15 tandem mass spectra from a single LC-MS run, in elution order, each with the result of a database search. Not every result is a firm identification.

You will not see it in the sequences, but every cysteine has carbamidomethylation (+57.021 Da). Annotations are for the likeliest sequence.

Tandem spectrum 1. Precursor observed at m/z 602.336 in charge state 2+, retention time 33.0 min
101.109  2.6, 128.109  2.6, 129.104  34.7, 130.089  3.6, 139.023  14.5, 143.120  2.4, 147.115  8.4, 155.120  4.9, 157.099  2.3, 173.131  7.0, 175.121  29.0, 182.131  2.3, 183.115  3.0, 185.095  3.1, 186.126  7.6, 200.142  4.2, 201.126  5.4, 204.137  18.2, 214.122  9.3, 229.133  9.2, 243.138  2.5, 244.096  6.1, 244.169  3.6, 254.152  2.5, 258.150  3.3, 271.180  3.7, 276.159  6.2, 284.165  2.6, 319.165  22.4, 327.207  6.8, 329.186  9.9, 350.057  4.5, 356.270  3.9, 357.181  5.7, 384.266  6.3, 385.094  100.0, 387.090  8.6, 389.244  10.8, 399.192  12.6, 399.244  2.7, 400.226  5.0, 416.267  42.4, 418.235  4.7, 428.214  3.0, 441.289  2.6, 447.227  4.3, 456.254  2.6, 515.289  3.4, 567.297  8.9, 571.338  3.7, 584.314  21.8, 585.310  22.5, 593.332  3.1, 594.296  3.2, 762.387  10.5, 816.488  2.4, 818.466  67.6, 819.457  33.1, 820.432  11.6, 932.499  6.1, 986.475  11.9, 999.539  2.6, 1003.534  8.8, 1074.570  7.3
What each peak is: y1 +K (147.12); y2 +G (204.14); y4 +NE (447.23); y5 +F (594.30); y7 +PA (762.39); y9 +LG (932.50); y10 +A (1003.53); y11 +A (1074.57); b2 +KA (200.14); b3 +A (271.18); b4 +L (384.27); b5 +G (441.29); b10 (999.54); y1-18 (129.10); y1-17 (130.09); y2-18 (186.13); b2-18 (182.13); b2-17 (183.12); b3-17 (254.15); a1 (101.11); a4 (356.27)
Candidate: KAALGPAFNEGK isolated at M+1, probability 90%
Modifications: none | Bond coverage: 9 of 11 | Species: Carnobacterium divergens

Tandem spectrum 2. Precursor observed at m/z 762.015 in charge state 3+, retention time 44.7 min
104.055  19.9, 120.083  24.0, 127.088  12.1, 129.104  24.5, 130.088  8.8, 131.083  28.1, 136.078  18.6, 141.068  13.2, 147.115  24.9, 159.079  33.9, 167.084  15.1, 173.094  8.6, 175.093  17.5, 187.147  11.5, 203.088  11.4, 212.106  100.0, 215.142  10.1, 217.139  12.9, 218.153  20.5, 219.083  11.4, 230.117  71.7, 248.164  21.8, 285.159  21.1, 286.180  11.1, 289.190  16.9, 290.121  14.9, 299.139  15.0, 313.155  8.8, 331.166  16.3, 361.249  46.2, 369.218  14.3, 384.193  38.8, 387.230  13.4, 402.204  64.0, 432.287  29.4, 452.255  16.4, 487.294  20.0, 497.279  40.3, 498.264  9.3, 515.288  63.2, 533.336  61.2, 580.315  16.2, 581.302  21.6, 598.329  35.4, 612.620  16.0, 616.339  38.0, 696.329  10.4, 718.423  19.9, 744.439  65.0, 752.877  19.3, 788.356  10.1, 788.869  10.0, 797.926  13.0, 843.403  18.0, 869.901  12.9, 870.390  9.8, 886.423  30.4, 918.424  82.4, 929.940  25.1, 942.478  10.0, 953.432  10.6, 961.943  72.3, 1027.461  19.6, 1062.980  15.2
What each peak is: y1 +K (147.12); y2 +A (218.15); y3 +A (289.19); y4 +Y (452.26); y5 +E (581.30); y6 +D (696.33); y7 +F (843.40); y8 +V (942.48); y13^2 (788.36); y14^2 +Y (869.90); y15^2 +P (918.42); y16^2 +S (961.94); y17^2 +M (1027.46); y18^2 +A (1062.98); b2 +AS (159.08); b3 +A (230.12); y1-18 (129.10); y1-17 (130.09); y15-64^2 (886.42); y16-64^2 (929.94); y16-17^2 (953.43); b2-18 (141.07); b3-18 (212.11); a2 (131.08); AM-28 internal (175.09); AM internal (203.09); MS internal (219.08); SAM internal (290.12); imm M (104.06); imm F (120.08); imm Y (136.08)
Candidate: ASAMSPYM[+15.9949]NDKEVFDEYAAK isolated at M+1, probability 99%
Modifications: oxidation on M8 | Bond coverage: 14 of 19 | Species: Carnobacterium divergens

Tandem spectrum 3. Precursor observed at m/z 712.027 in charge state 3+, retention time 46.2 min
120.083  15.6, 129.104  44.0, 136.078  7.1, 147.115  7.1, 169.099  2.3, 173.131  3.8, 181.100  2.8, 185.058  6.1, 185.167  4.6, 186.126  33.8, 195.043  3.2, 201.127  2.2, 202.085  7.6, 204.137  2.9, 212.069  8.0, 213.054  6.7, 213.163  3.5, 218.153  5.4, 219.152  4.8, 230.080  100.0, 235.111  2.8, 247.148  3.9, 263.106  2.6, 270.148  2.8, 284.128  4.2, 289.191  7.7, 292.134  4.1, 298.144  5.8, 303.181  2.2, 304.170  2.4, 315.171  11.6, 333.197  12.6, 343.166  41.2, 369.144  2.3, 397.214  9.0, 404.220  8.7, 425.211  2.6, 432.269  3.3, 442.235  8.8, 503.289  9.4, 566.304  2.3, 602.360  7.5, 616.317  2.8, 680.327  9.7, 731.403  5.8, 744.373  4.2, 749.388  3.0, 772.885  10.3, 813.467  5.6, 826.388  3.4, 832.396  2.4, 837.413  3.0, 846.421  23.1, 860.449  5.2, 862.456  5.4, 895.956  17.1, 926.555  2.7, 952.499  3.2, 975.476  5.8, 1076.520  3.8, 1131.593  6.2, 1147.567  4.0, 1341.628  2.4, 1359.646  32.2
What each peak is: y1 +K (147.12); y2 +A (218.15); y3 +A (289.19); y4 +D (404.22); y5 +V (503.29); y6 +V (602.36); y7 +E (731.40); y8 +E (860.45); y9 +D (975.48); y10 +T (1076.52); y11 +A (1147.57); y13 +PD (1359.65); y13^2 (680.33); y14^2 +K (744.37); y15^2 +G (772.89); y16^2 +F (846.42); y17^2 +V (895.96); y18^2 +I (952.50); b2 +DN (230.08); b3 +I (343.17); b4 +V (442.24); y1-18 (129.10); y2-17 (201.13); y13-18 (1341.63); y16-18^2 (837.41); b2-18 (212.07); b2-17 (213.05); b4-17 (425.21); a2 (202.09); a3 (315.17); IV-28 internal (185.17); GK internal (186.13); IV internal (213.16); VF-28 internal (219.15); VF internal (247.15); PDA internal (284.13); VFG internal (304.17); FGK internal (333.20); VFGK internal (432.27); imm F (120.08)
Candidate: DNIVFGKPDATDEEVVDAAK isolated at M+1, probability 99%
Modifications: none | Bond coverage: 17 of 19 | Species: Carnobacterium divergens

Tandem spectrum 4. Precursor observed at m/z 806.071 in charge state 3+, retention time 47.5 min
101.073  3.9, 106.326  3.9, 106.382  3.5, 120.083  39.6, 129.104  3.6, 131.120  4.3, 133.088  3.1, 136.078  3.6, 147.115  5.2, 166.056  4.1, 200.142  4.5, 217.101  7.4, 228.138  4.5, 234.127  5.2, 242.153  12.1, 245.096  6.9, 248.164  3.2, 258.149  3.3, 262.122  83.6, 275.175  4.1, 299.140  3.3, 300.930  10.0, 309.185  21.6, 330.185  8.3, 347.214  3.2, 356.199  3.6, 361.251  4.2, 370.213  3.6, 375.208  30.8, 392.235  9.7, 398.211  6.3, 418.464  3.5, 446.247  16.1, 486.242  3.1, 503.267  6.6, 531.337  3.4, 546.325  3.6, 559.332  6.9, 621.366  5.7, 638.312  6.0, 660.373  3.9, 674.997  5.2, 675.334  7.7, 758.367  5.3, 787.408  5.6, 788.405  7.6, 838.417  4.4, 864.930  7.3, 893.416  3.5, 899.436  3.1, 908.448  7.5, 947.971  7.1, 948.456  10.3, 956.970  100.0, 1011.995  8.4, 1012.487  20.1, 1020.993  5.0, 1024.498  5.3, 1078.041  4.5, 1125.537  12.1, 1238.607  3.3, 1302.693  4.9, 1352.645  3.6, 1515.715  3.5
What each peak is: y1 +K (147.12); y2 +Q (275.18); y6 (838.42); y8 +GE (1024.50); y9 +T (1125.54); y10 +I (1238.61); y11 +N (1352.65); y12 +Y (1515.72); y12^2 (758.37); y15^2 +GGV (864.93); y16^2 +S (908.45); y17^2 +P (956.97); y18^2 +Q (1020.99); b2 +FN (262.12); b3 +I (375.21); b4 +Q (503.27); y1-18 (129.10); y2-17 (258.15); y16-18^2 (899.44); y17-18^2 (947.97); y17-17^2 (948.46); y18-18^2 (1012.00); y18-17^2 (1012.49); b2-17 (245.10); b4-17 (486.24); a2 (234.13); a3 (347.21); NI-28 internal (200.14); NI internal (228.14); IQ internal (242.15); PSGG internal (299.14); NIQ internal (356.20); PSGGV internal (398.21); imm Q (101.07); imm F (120.08); imm Y (136.08)
Candidate: FNIQPSGGVYNITGEYRDEQK isolated at M+1, probability 99%
Modifications: none | Bond coverage: 13 of 20 | Species: Carnobacterium divergens

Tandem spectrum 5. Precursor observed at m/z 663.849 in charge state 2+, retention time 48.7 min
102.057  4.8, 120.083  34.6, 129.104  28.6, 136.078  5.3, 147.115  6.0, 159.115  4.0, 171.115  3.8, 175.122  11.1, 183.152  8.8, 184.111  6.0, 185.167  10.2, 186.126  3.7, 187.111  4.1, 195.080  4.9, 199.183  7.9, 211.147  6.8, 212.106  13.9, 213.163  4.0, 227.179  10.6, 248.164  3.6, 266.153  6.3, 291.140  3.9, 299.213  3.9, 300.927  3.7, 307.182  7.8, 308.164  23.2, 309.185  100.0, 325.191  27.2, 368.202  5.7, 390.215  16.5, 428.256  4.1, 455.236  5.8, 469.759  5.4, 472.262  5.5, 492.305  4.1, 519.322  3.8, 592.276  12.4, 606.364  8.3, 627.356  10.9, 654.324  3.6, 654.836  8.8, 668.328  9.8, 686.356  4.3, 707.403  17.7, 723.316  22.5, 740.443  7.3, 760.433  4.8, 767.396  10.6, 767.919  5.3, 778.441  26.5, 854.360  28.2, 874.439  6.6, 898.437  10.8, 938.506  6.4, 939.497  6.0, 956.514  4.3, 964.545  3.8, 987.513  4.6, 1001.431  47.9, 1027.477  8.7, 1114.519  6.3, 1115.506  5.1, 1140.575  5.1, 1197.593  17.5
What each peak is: y1 +R (175.12); y5 (668.33); y6 +V (767.40); y7 +M (898.44); y8 +E (1027.48); y9 +L (1140.58); y10 +G (1197.59); b2 +KG (186.13); b3 +L (299.21); b4 +E (428.26); prec-17^2 (654.84); imm E (102.06); imm F (120.08)
Candidate: KGLEMVMNTFR isolated at M+1, probability 98%
Modifications: none | Bond coverage: 7 of 10 | Species: Carnobacterium divergens

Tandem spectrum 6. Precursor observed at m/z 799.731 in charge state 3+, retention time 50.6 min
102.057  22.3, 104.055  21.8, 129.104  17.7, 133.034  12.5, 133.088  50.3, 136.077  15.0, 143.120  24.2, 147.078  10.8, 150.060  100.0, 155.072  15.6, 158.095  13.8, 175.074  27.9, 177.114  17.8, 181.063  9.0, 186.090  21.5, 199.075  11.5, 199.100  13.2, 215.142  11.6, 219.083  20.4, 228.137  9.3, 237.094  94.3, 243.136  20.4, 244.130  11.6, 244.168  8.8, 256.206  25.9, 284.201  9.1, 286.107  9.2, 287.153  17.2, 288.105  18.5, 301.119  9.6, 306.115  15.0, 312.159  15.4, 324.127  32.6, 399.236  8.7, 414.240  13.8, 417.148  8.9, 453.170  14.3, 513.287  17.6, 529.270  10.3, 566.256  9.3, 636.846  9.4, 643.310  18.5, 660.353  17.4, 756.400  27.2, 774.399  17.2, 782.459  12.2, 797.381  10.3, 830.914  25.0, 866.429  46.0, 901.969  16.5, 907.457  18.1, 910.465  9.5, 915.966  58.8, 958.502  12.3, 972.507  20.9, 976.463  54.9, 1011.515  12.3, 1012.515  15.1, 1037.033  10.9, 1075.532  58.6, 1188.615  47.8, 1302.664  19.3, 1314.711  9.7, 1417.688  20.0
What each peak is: y1 +M (150.06); y2 +S (237.09); y3 +S (324.13); y4 +E (453.17); y5 +I (566.26); b4 (513.29); b5 +F (660.35); b6 +N (774.40); b8 +SD (976.46); b9 +V (1075.53); b10 +L (1188.62); b11 +N (1302.66); b12 +D (1417.69); b14^2 +KD (830.91); b15^2 +A (866.43); b16^2 +V (915.97); b17^2 +I (972.51); b18^2 +E (1037.03); y2-18 (219.08); y3-18 (306.12); b16-17^2 (907.46); SS-28 internal (147.08); SS internal (175.07); IE-28 internal (215.14); IN internal (228.14); IE internal (243.14); AVI internal (284.20); KDAV internal (414.24); imm E (102.06); imm M (104.06)
Candidate: RINEFNSDVLNDKDAVIESSM isolated at M+1, probability 99%
Modifications: none | Bond coverage: 15 of 20 | Species: Carnobacterium divergens

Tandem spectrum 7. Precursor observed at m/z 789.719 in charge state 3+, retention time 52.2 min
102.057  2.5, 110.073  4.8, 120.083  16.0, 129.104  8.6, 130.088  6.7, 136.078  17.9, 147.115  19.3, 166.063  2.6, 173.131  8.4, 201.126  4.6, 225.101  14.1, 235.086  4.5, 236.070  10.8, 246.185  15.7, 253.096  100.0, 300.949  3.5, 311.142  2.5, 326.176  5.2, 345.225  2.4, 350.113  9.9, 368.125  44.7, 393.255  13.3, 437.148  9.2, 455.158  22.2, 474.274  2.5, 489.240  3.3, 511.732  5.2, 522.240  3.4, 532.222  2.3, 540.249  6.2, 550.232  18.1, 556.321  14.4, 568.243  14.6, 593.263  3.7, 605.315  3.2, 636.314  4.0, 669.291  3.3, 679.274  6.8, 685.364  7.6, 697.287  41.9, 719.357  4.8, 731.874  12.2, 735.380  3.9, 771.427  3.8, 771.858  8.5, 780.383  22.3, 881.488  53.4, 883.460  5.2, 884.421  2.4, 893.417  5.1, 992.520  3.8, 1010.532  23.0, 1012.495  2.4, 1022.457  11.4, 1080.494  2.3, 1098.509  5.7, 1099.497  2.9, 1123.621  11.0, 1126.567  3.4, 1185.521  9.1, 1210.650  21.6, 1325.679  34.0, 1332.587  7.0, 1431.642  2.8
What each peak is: y3 +VAR (345.23); y4 +E (474.27); y5 +M (605.32); y6 +N (719.36); y9 +SEY (1098.51); b2 +TV (201.13); b10 (1126.57); y9-18 (1080.49); a2 (173.13); imm E (102.06); imm H (110.07); imm F (120.08); imm Y (136.08)
Candidate: TVGFNHIDLEAASEYNMEVAR isolated at M+1, probability 85%
Modifications: none | Bond coverage: 7 of 20

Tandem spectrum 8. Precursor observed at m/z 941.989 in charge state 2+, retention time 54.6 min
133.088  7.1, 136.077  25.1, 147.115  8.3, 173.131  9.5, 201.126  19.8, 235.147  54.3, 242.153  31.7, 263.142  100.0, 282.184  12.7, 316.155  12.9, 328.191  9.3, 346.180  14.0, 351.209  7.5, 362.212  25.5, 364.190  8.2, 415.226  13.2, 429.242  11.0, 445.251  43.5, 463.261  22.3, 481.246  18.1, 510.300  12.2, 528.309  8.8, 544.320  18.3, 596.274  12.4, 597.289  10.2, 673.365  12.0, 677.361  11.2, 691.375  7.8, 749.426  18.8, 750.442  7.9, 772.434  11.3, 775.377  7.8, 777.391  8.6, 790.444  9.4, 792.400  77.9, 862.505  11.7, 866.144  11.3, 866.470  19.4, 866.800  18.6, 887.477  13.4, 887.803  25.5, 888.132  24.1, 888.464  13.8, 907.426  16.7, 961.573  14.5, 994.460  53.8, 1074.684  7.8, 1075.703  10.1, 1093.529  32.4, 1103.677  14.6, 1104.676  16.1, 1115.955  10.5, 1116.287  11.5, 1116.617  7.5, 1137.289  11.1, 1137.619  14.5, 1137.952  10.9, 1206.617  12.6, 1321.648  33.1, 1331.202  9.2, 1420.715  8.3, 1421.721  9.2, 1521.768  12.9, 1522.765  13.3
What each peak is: no ion series assigned
Candidate: unidentified

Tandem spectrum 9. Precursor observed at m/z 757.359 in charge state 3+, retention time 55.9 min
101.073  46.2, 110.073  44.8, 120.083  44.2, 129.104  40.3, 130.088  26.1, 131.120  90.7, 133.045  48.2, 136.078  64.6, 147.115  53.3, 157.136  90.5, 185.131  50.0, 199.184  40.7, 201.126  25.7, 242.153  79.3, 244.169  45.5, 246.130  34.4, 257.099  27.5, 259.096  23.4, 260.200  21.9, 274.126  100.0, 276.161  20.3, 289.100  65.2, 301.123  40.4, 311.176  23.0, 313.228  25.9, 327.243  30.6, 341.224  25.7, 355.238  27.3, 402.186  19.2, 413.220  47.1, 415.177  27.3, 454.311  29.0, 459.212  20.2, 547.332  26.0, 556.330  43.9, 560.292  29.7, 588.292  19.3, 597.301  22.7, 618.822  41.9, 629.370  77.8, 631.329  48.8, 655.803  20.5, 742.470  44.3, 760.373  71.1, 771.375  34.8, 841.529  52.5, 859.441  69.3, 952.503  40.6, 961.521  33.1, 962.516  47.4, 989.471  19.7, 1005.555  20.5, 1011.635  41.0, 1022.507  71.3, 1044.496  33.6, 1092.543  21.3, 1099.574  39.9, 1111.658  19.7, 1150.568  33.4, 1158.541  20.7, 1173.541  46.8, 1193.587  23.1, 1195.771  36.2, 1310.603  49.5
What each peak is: y1 +K (147.12); y2 +E (276.16); y3 +H (413.22); y4 +F (560.29); y5 +A (631.33); y6 +E (760.37); y7 +V (859.44); y8 +Y (1022.51); y9 +Q (1150.57); y10 +C (1310.60); y10^2 (655.80); b2 +LC (274.13); b3 +Q (402.19); y1-18 (129.10); y1-17 (130.09); y16-18^2 (989.47); a2 (246.13); SIEE internal (459.21); imm Q (101.07); imm H (110.07); imm F (120.08); imm C(cam) (133.05); imm Y (136.08)
Candidate: LCQSIEEVCQYVEAFHEK isolated at M+1, probability 99%
Modifications: only the fixed ones | Bond coverage: 12 of 17 | Species: Carnobacterium divergens

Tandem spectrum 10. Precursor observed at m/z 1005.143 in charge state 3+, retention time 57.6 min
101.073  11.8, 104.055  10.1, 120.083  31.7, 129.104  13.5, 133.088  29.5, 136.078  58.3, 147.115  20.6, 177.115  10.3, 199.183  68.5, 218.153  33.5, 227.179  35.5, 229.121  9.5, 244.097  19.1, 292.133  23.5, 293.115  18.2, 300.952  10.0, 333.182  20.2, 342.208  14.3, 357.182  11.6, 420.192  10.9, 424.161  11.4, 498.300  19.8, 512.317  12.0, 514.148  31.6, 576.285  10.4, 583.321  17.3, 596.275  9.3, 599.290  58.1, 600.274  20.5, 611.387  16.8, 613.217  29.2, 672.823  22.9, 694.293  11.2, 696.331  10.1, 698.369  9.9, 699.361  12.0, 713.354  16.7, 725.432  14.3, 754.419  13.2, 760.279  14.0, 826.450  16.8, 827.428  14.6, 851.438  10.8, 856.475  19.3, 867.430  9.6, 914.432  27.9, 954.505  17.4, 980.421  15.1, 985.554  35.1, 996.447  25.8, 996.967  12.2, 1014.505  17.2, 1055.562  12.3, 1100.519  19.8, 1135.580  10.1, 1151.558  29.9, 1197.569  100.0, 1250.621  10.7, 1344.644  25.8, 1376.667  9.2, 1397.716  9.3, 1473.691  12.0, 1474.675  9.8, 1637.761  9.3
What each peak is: y1 +K (147.12); y2 +A (218.15); y3 +D (333.18); y5 +HI (583.32); y8 +SED (914.43); y9 +W (1100.52); y10 +P (1197.57); y10^2 (599.29); y11 +F (1344.64); y11^2 (672.82); y12 +E (1473.69); b2 +IL (227.18); b3 +D (342.21); b6 +QEN (713.35); b7 +I (826.45); b8 +Q (954.51); b11 +YQM (1376.67); y1-18 (129.10); b6-17 (696.33); a2 (199.18); LD internal (229.12); DQ internal (244.10); QY internal (292.13); YE internal (293.12); LDQ internal (357.18); QYQ internal (420.19); MYE internal (424.16); imm Q (101.07); imm M (104.06); imm F (120.08); imm Y (136.08)
Candidate: ILDQENIQYQMYEFPWSEDHIDAK isolated at M+1, probability 98%
Modifications: none | Bond coverage: 15 of 23 | Species: Carnobacterium divergens

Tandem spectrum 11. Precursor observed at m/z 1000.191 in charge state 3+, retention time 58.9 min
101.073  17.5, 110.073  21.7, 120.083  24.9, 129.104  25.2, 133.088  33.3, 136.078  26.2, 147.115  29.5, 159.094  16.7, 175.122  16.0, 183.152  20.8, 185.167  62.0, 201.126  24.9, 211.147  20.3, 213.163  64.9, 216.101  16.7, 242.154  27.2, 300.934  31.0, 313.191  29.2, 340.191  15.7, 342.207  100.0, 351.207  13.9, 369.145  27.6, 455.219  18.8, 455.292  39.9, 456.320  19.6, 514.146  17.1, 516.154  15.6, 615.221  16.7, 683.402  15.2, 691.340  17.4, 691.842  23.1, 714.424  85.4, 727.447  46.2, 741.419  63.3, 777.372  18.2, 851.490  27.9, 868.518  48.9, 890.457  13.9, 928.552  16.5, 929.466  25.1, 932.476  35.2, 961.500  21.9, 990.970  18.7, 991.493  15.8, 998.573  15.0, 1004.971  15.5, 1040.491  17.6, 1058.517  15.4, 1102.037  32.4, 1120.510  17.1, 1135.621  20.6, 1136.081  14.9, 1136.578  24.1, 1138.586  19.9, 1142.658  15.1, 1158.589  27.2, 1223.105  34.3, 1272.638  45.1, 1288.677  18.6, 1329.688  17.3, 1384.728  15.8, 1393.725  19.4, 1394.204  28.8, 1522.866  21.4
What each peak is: y1 +R (175.12); y6 (714.42); y7 +H (851.49); y15^2 (932.48); y17^2 +DH (1058.52); y18^2 +S (1102.04); y19^2 +L (1158.59); y20^2 +E (1223.11); y21^2 +V (1272.64); y23^3 +EI (929.47); b2 +LV (213.16); b3 +E (342.21); b4 +I (455.29); b6 +VE (683.40); b10 (1135.62); a2 (185.17); PEL internal (340.19); imm Q (101.07); imm H (110.07); imm F (120.08); imm Y (136.08)
Candidate: LVEIVELSDHPFYVACQFHPELISR, probability 90%
Modifications: only the fixed ones | Bond coverage: 11 of 24

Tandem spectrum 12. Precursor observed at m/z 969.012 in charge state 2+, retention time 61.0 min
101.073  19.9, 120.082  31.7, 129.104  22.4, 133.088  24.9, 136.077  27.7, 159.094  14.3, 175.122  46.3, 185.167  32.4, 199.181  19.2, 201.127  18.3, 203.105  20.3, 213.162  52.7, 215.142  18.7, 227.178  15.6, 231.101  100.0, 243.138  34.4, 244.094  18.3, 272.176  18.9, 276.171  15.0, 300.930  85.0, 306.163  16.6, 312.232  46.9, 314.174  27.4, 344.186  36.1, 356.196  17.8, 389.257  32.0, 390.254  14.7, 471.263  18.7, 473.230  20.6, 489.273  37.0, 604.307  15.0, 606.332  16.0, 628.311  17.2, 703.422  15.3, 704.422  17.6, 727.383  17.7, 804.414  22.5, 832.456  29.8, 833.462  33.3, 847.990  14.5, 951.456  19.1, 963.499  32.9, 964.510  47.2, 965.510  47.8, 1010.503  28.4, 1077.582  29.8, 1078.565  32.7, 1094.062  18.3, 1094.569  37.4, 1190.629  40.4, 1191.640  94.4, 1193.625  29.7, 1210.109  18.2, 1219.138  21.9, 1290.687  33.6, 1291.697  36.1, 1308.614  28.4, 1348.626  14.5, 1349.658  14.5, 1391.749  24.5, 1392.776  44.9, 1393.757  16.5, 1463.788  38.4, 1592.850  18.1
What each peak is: y1 +R (175.12); y3 +TI (389.26); y6 +NSI (703.42); y7 +E (832.46); y8 +M (963.50); y11 +VN[+0.9840]L (1290.69); y12 +T (1391.75); b2 +TE (231.10); b3 +L (344.19); b4 +E (473.23); a2 (203.11); y6 M+1 (704.42); y7 M+1 (833.46); y8 M+1 (964.51); y8 M+2 (965.51); y11 M+1 (1291.70)
Candidate: TELEATVN[+0.9840]LMENSITIR isolated at M+2, probability 85%
Modifications: deamidation on N8 | Bond coverage: 10 of 16 | Species: Carnobacterium divergens

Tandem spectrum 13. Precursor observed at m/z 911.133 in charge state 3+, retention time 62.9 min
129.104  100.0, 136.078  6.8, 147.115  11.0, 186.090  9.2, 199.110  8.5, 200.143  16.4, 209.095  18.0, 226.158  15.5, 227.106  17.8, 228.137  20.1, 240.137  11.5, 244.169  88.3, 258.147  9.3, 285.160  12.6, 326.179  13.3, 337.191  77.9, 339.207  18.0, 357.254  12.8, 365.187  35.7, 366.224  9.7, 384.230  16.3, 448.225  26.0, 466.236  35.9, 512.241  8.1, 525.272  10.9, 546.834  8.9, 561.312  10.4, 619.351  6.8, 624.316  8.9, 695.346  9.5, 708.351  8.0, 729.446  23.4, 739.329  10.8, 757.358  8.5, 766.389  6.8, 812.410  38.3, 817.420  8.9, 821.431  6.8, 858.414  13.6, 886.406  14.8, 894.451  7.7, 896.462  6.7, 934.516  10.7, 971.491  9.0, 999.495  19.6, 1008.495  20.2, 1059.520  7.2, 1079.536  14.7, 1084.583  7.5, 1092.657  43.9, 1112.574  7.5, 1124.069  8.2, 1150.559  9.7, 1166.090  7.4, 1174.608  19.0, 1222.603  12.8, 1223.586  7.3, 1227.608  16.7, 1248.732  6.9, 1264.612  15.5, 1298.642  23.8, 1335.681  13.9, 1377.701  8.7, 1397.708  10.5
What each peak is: y1 +K (147.12); y2 +P (244.17); y3 +I (357.25); y5 +FD (619.35); y6 +M[+15.9949] (766.39); y7 +Q (894.45); y8 +N (1008.50); y9 +A (1079.54); y10 +A (1150.56); y11 +N (1264.61); y12 +L (1377.70); y19^2 (1124.07); y20^2 +T (1174.61); b2 +EP (227.11); y1-18 (129.10); y2-18 (226.16); y20-17^2 (1166.09); b2-18 (209.10); b4-18 (365.19); b5-18 (466.24); b10-18 (1059.52); b11-18 (1222.60); b12-18 (1335.68); b15-18^2 (817.42); a2 (199.11); GVT-18 internal (240.14); GVT internal (258.15); imm Y (136.08)
Candidate: EPGVTLEDVHYILNAANQM[+15.9949]FDIPK isolated at M+1, probability 99%
Modifications: oxidation on M19 | Bond coverage: 14 of 23

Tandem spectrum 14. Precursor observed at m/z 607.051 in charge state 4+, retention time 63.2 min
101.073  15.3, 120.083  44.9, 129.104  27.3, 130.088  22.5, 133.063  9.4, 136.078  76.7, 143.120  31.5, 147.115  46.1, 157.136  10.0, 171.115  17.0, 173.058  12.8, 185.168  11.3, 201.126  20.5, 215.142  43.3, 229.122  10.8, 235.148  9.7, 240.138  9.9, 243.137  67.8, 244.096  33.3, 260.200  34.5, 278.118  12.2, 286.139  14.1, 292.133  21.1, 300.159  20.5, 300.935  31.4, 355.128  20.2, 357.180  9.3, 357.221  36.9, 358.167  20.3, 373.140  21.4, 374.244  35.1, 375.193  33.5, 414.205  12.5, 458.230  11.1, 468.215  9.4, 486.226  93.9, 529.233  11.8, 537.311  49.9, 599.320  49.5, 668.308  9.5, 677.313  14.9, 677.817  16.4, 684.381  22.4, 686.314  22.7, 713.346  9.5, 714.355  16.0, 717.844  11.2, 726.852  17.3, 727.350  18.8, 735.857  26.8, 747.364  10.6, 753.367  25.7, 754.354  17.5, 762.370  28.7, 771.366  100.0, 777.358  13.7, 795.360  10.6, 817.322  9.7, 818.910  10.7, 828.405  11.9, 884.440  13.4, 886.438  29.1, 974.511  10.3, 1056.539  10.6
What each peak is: no ion series assigned
Candidate: no reliable match

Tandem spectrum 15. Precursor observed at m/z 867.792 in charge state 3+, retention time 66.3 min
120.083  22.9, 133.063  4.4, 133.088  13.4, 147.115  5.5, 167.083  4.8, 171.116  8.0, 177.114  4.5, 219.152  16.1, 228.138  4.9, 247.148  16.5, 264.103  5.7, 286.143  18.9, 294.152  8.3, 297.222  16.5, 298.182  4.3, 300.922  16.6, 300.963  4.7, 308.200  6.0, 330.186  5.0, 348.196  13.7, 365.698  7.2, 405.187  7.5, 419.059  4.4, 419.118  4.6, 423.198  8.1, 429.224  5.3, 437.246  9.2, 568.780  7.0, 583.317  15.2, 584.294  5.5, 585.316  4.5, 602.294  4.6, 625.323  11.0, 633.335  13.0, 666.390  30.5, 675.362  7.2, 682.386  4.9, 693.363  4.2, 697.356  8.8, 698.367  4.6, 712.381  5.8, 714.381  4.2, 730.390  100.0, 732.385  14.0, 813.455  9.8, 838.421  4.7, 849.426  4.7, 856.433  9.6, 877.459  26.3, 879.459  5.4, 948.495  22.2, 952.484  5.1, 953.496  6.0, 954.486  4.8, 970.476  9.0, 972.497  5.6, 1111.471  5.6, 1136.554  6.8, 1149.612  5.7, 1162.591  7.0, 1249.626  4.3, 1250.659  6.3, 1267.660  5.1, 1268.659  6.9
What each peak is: y1 +K (147.12); y2 +M[+15.9949] (294.15); y3 +E (423.20); y5 +PI (633.34); y6 +P (730.39); y6^2 (365.70); y7 +F (877.46); y8 +A (948.50); y10 +DV (1162.59); b2 +FV (247.15); b3 +T (348.20); b6 +MTL (693.36); b7 +Y (856.43); b8 +N (970.48); b11 +PSI (1267.66); y3-18 (405.19); y6-64 (666.39); y6-18 (712.38); y7-64 (813.46); y13-18^2 (714.38); b3-18 (330.19); b6-18 (675.36); b7-18 (838.42); b8-18 (952.48); b10-18 (1136.55); b11-18 (1249.63); a2 (219.15); VA internal (171.12); VAD internal (286.14); PSI internal (298.18); PPI internal (308.20); PPIE internal (437.25); PSIVAD internal (583.32); imm F (120.08); b8-18 M+1 (953.50); b11 M+1 (1268.66)
Candidate: FVTMTLYNPSIVADVAFPPIEM[+15.9949]K isolated at M+2, probability 99%
Modifications: oxidation on M22 | Bond coverage: 14 of 22 | Species: Carnobacterium divergens

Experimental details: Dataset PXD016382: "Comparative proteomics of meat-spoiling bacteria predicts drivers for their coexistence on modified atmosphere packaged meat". The sample: material: bacterial cells; medium: meat simulation medium; time: exponential growth phase. Digestion was done with trypsin. Instrument used: Q Exactive HF-X. Fragmentation used: HCD.